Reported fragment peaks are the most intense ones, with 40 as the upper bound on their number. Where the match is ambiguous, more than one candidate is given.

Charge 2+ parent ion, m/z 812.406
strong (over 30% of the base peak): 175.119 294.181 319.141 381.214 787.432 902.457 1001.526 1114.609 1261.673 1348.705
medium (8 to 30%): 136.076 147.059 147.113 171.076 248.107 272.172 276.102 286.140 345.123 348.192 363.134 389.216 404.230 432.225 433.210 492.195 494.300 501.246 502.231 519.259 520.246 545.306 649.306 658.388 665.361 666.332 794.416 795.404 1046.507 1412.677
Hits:
  C(+71.04)TSFLVDELGVVDR (likely)
Neutral mass: 1622.797 Da
Labelled peaks: 1001.526 y9; 902.457 y8; 1114.609 y10; 1348.705 y12; 1261.673 y11; 787.432 y7; 175.119 y1; 276.102 b2; 345.123 b3-H2O; 545.306 y5; 147.059 a1; 363.134 b3; 248.107 a2; 658.388 y6; 389.216 y3; 492.195 b4-H2O; 348.192 int(SFL)

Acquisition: In terms of species, the sample is from Homo sapiens. The sample: strain: HEK-293T; material: cells; genotype: Flag-CDK4 overexpression; treatment: anti-Flag immunoprecipitation; time: 48 h after transfection; extract: Flag M2-agarose pull-down, SDS-PAGE. The digestion used trypsin. MS instrument: Orbitrap Fusion Lumos | fragmentation: HCD.